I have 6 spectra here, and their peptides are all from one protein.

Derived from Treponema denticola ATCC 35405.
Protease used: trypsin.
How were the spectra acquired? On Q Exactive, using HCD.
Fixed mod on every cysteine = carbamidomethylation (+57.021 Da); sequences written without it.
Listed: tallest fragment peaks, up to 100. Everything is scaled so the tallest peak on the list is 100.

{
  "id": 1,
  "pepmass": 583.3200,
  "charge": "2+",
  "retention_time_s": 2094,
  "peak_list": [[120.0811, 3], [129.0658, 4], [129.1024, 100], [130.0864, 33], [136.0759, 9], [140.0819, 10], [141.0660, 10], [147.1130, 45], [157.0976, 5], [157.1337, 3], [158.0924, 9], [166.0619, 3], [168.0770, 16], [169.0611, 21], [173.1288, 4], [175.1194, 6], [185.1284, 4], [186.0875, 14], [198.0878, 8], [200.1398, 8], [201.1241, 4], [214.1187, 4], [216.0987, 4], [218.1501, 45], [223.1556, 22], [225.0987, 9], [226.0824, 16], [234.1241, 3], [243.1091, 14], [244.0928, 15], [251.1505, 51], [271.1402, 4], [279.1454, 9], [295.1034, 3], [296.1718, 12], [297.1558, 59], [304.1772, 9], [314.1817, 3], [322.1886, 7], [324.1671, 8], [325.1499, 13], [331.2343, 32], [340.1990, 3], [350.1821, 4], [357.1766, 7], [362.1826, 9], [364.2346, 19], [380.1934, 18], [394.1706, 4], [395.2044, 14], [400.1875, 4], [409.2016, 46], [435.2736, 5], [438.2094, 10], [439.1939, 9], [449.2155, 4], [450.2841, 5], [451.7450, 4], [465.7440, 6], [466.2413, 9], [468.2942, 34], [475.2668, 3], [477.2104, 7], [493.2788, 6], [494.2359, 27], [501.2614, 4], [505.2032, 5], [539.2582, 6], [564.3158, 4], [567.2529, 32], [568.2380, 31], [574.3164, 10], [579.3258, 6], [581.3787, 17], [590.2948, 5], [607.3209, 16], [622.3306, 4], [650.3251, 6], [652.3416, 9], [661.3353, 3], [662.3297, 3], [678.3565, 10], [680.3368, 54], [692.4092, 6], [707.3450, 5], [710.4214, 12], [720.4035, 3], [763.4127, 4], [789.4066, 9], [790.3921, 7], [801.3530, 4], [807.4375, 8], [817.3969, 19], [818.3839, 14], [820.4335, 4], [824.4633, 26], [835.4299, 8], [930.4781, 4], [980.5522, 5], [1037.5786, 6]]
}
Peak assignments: 129.1024 is y1-18, 680.3368 is b7-18, 251.1505 is LH internal, 409.2016 is b8-18(2+), 218.1501 is y2, 147.1130 is y1, 468.2942 is y4, 130.0864 is y1-17, 331.2343 is y3, 567.2529 is b6-18, 568.2380 is b6-17, 494.2359 is NELH internal, 824.4633 is y7, 223.1556 is LH-28 internal, 169.0611 is b2-17, 817.3969 is b8-18, 364.2346 is LHL internal, 380.1934 is ELH internal, 581.3787 is y5, 168.0770 is b2-18, 226.0824 is b3-17, 244.0928 is NE internal, 818.3839 is b8-17, 186.0875 is b2, 243.1091 is b3, 325.1499 is b4-17, 710.4214 is y6, 574.3164 is precursor-18(2+), 438.2094 is b5-18, 158.0924 is a2, 439.1939 is b5-17, 225.0987 is b3-18, 362.1826 is ELH-18 internal, 200.1398 is y2-18, 324.1671 is b4-18, 807.4375 is y7-17, 357.1766 is NEL internal, 322.1886 is HLA internal, 465.7440 is b9-18(2+), 1037.5786 is y10, 692.4092 is y6-18, 493.2788 is ELHL internal, 980.5522 is y9, 157.0976 is GV internal, 450.2841 is y4-18, 435.2736 is LHLA internal, 214.1187 is VN internal, 201.1241 is y2-17, 501.2614 is b10-18(2+), 271.1402 is GVN internal, 185.1284 is LA internal, 930.4781 is b9-18, 216.0987 is NE-28 internal, 157.1337 is LA-28 internal
Best candidate: QGGVNELHLAK
Chance of being right: 99%

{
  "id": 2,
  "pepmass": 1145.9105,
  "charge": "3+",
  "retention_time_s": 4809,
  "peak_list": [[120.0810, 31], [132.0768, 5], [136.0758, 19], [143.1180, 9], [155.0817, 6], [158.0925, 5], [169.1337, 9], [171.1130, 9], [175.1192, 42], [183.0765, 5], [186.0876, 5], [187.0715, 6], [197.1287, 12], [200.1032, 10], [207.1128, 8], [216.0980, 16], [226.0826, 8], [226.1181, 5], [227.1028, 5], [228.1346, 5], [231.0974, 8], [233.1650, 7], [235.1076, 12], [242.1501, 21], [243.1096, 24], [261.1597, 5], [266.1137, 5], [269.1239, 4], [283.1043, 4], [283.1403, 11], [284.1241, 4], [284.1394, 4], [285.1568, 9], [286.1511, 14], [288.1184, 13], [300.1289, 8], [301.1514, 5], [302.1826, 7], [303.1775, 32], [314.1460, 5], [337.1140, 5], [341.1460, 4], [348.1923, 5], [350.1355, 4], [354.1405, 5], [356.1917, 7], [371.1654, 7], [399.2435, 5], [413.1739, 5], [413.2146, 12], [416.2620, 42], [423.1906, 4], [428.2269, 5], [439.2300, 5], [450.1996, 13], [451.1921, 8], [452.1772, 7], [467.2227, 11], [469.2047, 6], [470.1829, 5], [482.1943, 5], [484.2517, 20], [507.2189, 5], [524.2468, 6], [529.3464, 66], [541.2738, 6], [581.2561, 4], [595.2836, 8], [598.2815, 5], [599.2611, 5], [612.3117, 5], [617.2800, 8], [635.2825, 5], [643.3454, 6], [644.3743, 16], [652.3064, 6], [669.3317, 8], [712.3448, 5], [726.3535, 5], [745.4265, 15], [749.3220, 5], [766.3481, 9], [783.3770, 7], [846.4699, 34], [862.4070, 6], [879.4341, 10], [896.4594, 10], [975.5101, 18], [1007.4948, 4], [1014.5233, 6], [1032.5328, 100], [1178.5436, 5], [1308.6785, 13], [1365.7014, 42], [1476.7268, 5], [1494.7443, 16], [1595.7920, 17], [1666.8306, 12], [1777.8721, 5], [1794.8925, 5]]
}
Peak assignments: 1032.5328 is y9, 529.3464 is y4, 1365.7014 is y12, 175.1192 is y1, 416.2620 is y3, 846.4699 is y7, 303.1775 is y2, 120.0810 is immonium F, 243.1096 is NQ internal, 242.1501 is IQ internal, 484.2517 is b5, 136.0758 is immonium Y, 975.5101 is y8, 1595.7920 is y14, 644.3743 is y5, 1494.7443 is y13, 745.4265 is y6, 286.1511 is y2-17, 1308.6785 is y11, 288.1184 is TEG internal, 235.1076 is SF internal, 1666.8306 is y15, 413.2146 is b4, 467.2227 is b5-17, 283.1403 is QAT-18 internal, 896.4594 is b9, 200.1032 is QA internal, 879.4341 is b9-17, 143.1180 is a2, 766.3481 is b8-17, 171.1130 is b2, 285.1568 is b3, 207.1128 is SF-28 internal, 669.3317 is b7, 231.0974 is TE internal, 300.1289 is GQN internal, 371.1654 is NQAG internal, 783.3770 is b8, 233.1650 is FI-28 internal, 356.1917 is LNQ internal, 524.2468 is b6-17, 652.3064 is b7-17, 541.2738 is b6, 1014.5233 is y9-18, 187.0715 is EG internal, 1794.8925 is y16, 314.1460 is NQA internal, 228.1346 is LN internal, 186.0876 is GQ internal, 158.0925 is y1-17, 348.1923 is SFI internal, 261.1597 is FI internal, 1777.8721 is y16-17, 1476.7268 is y27(2+), 301.1514 is QAT internal, 350.1355 is EGY internal, 1007.4948 is b10-17
Best candidate: GLNQAGQNIQNGVSFIQATEGYLGETTDIIQR
Chance of being right: 99%

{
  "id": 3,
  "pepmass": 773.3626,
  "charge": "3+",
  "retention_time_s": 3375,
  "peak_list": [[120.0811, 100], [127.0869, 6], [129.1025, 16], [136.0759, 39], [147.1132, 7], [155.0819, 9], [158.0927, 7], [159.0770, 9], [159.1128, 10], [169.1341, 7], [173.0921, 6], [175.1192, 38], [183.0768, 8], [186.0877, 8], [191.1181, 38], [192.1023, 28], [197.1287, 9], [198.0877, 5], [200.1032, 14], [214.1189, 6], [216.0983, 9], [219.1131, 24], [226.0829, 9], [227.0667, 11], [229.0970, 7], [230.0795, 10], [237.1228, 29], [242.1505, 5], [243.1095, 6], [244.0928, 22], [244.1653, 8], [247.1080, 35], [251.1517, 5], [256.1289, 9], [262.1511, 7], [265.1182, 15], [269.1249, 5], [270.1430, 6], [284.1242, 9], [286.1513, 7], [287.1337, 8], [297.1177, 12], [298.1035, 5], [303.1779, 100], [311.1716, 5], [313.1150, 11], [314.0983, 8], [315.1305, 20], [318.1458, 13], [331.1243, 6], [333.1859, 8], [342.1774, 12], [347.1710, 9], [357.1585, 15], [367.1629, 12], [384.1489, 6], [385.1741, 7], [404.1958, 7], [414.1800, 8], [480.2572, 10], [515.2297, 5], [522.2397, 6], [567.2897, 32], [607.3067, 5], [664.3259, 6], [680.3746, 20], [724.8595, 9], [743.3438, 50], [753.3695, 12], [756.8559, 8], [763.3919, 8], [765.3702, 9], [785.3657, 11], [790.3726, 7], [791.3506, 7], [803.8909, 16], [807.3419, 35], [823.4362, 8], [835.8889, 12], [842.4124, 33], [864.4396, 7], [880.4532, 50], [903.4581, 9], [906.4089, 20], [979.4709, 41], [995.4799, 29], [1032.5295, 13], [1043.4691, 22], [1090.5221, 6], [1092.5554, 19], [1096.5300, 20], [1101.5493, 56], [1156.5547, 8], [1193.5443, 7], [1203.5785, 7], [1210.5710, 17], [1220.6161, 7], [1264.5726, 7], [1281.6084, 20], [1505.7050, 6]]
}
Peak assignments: 303.1779 is y2, 120.0811 is immonium F, 743.3438 is y7-64, 979.4709 is y9-64, 191.1181 is a2, 175.1192 is y1, 807.3419 is y7, 842.4124 is y8-64, 219.1131 is b2, 1043.4691 is y9, 906.4089 is y8, 315.1305 is AQD internal, 1092.5554 is y10-64, 803.8909 is y15-64(2+), 357.1585 is PMQ internal, 835.8889 is y15(2+), 342.1774 is VGAN internal, 753.3695 is y14-64(2+), 313.1150 is QDS-18 internal, 785.3657 is y14(2+), 347.1710 is b3, 256.1289 is TGP internal, 724.8595 is y13-64(2+), 414.1800 is GPMQ internal, 1156.5547 is y10, 756.8559 is y13(2+), 286.1513 is y2-17, 1220.6161 is y11-64, 158.0927 is y1-17, 522.2397 is y9(2+), 331.1243 is QDS internal, 243.1095 is GAN internal, 607.3067 is PMQLH internal
Best candidate: FAQDSVTGPMQLHVGANM(ox)DQR
Chance of being right: 99%

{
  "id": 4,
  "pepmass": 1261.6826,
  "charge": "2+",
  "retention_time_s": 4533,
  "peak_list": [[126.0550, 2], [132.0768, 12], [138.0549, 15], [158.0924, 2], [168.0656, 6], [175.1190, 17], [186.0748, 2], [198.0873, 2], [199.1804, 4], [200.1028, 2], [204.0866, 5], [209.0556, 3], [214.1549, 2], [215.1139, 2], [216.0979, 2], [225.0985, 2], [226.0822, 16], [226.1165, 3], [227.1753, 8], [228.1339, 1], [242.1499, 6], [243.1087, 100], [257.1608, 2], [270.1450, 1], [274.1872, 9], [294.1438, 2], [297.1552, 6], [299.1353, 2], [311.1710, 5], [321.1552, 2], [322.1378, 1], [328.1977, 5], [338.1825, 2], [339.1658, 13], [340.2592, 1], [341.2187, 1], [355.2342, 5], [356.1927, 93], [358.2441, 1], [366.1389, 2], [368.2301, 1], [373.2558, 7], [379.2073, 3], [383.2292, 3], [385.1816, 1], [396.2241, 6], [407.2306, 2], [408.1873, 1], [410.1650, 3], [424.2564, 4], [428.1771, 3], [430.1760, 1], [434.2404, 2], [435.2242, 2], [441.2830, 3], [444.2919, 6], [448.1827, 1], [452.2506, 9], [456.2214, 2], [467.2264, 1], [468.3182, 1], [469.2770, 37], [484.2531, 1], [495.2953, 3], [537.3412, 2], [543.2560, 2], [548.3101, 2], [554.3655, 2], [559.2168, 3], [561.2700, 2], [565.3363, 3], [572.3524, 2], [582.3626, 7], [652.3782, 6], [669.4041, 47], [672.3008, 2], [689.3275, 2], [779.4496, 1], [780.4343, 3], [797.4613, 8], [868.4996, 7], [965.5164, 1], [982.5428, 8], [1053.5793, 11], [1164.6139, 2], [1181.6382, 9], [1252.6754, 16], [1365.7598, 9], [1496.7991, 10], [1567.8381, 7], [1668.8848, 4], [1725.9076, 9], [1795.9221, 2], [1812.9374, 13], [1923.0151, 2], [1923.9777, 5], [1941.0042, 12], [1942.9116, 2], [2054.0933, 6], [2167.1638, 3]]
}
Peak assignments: 243.1087 is b2, 356.1927 is b3, 669.4041 is y6, 469.2770 is b4, 175.1190 is y1, 226.0822 is b2-17, 1252.6754 is y12, 1812.9374 is y18, 339.1658 is b3-17, 1941.0042 is y19, 1053.5793 is y10, 1496.7991 is y14, 1365.7598 is y13, 1725.9076 is b17, 1181.6382 is y11, 452.2506 is b4-17, 274.1872 is y2, 982.5428 is y9, 227.1753 is IL internal, 868.4996 is y8, 1567.8381 is y15, 582.3626 is b5, 373.2558 is y3, 242.1499 is QI internal, 444.2919 is y4, 297.1552 is AQP internal, 2054.0933 is y20, 396.2241 is PQAV internal, 652.3782 is y6-17, 328.1977 is a3, 1923.9777 is y19-17, 355.2342 is QIL internal, 199.1804 is IL-28 internal, 1668.8848 is y16, 495.2953 is PQAVV internal, 226.1165 is QP internal, 565.3363 is b5-17, 2167.1638 is y21, 441.2830 is a4, 1164.6139 is y11-17, 215.1139 is a2, 338.1825 is b3-18, 225.0985 is b2-18, 214.1549 is QI-28 internal, 198.0873 is QS-18 internal, 216.0979 is QS internal, 257.1608 is y2-17, 554.3655 is a5, 1795.9221 is y18-17, 158.0924 is y1-17, 200.1028 is AQ internal, 572.3524 is y5, 965.5164 is y9-17, 340.2592 is ILI internal, 468.3182 is QILI internal, 385.1816 is AQAN internal
Best candidate: NQILIQSGTAMLAQANAQPQAVVR
Chance of being right: 99%

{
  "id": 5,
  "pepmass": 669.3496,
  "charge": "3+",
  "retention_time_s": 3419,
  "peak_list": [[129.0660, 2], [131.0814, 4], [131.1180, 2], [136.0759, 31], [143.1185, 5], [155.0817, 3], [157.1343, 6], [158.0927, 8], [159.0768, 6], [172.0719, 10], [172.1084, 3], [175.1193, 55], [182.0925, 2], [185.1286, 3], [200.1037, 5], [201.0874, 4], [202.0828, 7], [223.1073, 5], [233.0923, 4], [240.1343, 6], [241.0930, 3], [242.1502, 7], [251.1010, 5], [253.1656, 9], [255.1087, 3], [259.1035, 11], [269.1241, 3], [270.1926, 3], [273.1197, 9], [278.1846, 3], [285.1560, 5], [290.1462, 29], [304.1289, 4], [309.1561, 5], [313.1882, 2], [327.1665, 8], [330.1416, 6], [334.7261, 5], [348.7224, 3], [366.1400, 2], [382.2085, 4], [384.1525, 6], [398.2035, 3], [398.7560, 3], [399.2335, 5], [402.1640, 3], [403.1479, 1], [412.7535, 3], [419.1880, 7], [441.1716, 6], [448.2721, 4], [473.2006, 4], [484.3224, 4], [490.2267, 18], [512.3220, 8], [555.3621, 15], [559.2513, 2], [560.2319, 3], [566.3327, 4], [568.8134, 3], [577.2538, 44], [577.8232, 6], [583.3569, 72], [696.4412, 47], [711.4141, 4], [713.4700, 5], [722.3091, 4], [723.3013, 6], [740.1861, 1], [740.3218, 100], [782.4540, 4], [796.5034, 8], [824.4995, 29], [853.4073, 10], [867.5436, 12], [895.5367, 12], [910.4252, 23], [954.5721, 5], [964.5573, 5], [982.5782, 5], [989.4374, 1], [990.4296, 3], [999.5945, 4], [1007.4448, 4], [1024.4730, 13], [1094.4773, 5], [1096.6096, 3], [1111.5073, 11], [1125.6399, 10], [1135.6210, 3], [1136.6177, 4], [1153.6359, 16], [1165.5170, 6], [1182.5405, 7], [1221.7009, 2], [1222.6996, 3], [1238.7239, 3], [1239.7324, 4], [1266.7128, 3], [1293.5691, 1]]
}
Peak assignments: 740.3218 is y6, 583.3569 is b5, 175.1193 is y1, 696.4412 is b6, 577.2538 is y5, 136.0759 is immonium Y, 824.4995 is b7, 290.1462 is y2, 910.4252 is y8, 490.2267 is y4, 1153.6359 is b11, 555.3621 is a5, 1024.4730 is y9, 867.5436 is a8, 895.5367 is b8, 1111.5073 is y10, 259.1035 is SNG internal, 172.0719 is NG internal, 1125.6399 is a11, 853.4073 is y7, 273.1197 is y2-17, 253.1656 is b2-17, 796.5034 is a7, 512.3220 is b4, 158.0927 is y1-17, 1182.5405 is y11, 419.1880 is y3, 202.0828 is SN internal, 242.1502 is IQ internal, 330.1416 is ASNG internal, 723.3013 is y6-17, 1165.5170 is y11-17, 159.0768 is AS internal, 157.1343 is LA-28 internal, 285.1560 is NGI internal, 964.5573 is b9-18, 399.2335 is b3, 1094.4773 is y10-17, 251.1010 is YS internal, 200.1037 is QA internal, 954.5721 is a9, 982.5782 is b9, 223.1073 is YS-28 internal, 722.3091 is y6-18, 484.3224 is a4, 382.2085 is b3-17, 233.0923 is YS-18 internal, 1239.7324 is a12 iso1, 448.2721 is b8(2+), 1007.4448 is y9-17, 473.2006 is y4-17, 566.3327 is b5-17, 131.0814 is AS-28 internal, 201.0874 is AE internal, 1136.6177 is b11-17, 1238.7239 is a12, 560.2319 is y5-17, 412.7535 is b7(2+), 270.1926 is b2, 1135.6210 is b11-18, 185.1286 is LA internal, 172.1084 is QA-28 internal, 402.1640 is y3-17, 348.7224 is b6(2+), 1096.6096 is b10, 241.0930 is SNG-18 internal, 568.8134 is b11-17(2+), 1266.7128 is b12, 559.2513 is y5-18, 313.1882 is AIQ internal, 1293.5691 is y12-17, 403.1479 is SAED internal
Best candidate: LRELAIQASNGIYSAEDR
Chance of being right: 99%

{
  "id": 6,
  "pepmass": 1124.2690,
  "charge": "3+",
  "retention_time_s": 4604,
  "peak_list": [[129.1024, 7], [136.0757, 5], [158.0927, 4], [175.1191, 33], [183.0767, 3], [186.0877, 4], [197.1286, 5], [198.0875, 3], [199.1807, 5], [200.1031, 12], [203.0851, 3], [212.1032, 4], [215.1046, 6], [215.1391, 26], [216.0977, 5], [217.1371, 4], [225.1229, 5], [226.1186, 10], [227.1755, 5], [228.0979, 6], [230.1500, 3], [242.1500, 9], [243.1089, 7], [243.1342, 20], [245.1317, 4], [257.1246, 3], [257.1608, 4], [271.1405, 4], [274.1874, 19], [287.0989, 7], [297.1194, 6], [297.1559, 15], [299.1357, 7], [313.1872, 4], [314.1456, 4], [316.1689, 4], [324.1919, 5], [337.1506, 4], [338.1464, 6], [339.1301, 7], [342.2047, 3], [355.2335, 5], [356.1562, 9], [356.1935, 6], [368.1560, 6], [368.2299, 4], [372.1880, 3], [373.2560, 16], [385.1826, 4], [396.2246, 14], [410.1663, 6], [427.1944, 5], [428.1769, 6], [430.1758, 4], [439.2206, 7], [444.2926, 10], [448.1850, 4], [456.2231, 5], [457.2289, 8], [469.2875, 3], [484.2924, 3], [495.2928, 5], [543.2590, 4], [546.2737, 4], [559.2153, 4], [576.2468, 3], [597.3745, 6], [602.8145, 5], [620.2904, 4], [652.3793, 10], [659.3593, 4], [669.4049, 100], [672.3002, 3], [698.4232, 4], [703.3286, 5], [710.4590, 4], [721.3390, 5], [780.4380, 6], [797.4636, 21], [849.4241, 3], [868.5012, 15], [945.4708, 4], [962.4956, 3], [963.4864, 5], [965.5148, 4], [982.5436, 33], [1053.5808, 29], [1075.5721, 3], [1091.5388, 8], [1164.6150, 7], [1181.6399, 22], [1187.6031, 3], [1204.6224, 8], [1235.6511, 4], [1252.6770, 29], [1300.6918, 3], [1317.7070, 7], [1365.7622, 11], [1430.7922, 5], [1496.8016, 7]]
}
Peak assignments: 669.4049 is y6, 175.1191 is y1, 982.5436 is y9, 1252.6770 is y12, 1053.5808 is y10, 215.1391 is a2, 1181.6399 is y11, 797.4636 is y7, 243.1342 is b2, 274.1874 is y2, 373.2560 is y3, 868.5012 is y8, 297.1559 is AQP internal, 396.2246 is PQAV internal, 200.1031 is AQ internal, 1365.7622 is y13, 444.2926 is y4, 652.3793 is y6-17, 226.1186 is QP internal, 242.1500 is QI internal, 457.2289 is b4, 1091.5388 is b9, 1204.6224 is b10, 1164.6150 is y11-17, 439.2206 is b4-18, 1496.8016 is y14, 1317.7070 is b11, 243.1089 is NQ internal, 356.1935 is NQI internal, 780.4380 is y7-17, 215.1046 is VD internal, 1430.7922 is b12, 324.1919 is b3-18, 216.0977 is QS internal, 227.1755 is IL internal, 225.1229 is b2-18, 136.0757 is immonium Y, 721.3390 is b6, 602.8145 is b10(2+), 199.1807 is IL-28 internal, 963.4864 is b8, 355.2335 is QIL internal, 495.2928 is PQAVV internal, 703.3286 is b6-18, 271.1405 is AQA internal, 316.1689 is AML internal, 546.2737 is b9(2+), 385.1826 is AQAN internal, 314.1456 is QAN internal, 620.2904 is b5, 245.1317 is ML internal, 945.4708 is b8-18, 313.1872 is LAQ internal, 1235.6511 is y12-17, 217.1371 is ML-28 internal, 186.0877 is AN internal, 659.3593 is b11(2+), 158.0927 is y1-17, 257.1608 is y2-17, 965.5148 is y9-17, 198.0875 is QS-18 internal, 342.2047 is b3, 1187.6031 is b10-17, 230.1500 is TK internal, 962.4956 is y19-17(2+), 203.0851 is AM internal, 257.1246 is ANA internal, 1075.5721 is y21-17(2+)
Best candidate: EIVDYTKNQILIQSGTAMLAQANAQPQAVVR
Chance of being right: 99%

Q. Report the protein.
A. Flagellin (TDE_1475, Q73MN3).

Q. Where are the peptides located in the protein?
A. QGGVNELHLAK (15-25), GLNQAGQNIQNGVSFIQATEGYLGETTDIIQR (58-89), LRELAIQASNGIYSAEDR (90-107), FAQDSVTGPMQLHVGANMDQR (140-160), EIVDYTKNQILIQSGTAMLAQANAQPQAVVR (252-282), NQILIQSGTAMLAQANAQPQAVVR (259-282).

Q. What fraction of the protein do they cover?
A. 113 of 285 residues covered (40%).